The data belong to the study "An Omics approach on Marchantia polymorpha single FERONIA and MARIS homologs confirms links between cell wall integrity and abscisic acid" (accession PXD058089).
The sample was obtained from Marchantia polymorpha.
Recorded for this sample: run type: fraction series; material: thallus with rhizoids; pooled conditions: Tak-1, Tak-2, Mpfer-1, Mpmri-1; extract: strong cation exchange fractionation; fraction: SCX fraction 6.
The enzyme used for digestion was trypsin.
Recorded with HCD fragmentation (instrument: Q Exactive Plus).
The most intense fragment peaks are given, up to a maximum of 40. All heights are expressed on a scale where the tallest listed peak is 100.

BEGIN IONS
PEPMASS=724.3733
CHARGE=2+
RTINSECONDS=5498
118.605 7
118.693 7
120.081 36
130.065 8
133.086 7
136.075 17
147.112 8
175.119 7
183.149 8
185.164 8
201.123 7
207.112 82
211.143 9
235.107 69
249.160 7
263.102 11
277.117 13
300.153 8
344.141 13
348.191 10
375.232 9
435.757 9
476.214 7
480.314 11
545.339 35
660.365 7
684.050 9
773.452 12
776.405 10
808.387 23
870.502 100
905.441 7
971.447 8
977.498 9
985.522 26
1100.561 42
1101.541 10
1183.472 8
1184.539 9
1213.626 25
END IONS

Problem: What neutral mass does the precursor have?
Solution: 1446.732 Da, i.e. (m/z − 1.00728) × 2.

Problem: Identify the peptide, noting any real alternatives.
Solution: SFLDDPLDGLSIR, confident

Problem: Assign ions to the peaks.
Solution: {"175.119": "y1", "375.232": "y3", "545.339": "y5", "660.365": "y6", "773.452": "y7", "870.502": "y8", "435.757": "y8^2+", "985.522": "y9", "1100.561": "y10", "1213.626": "y11", "235.107": "b2", "348.191": "b3", "207.112": "a2", "183.149": "internal PL-28", "201.123": "internal LS", "211.143": "internal PL", "344.141": "internal LDD", "120.081": "imm F"}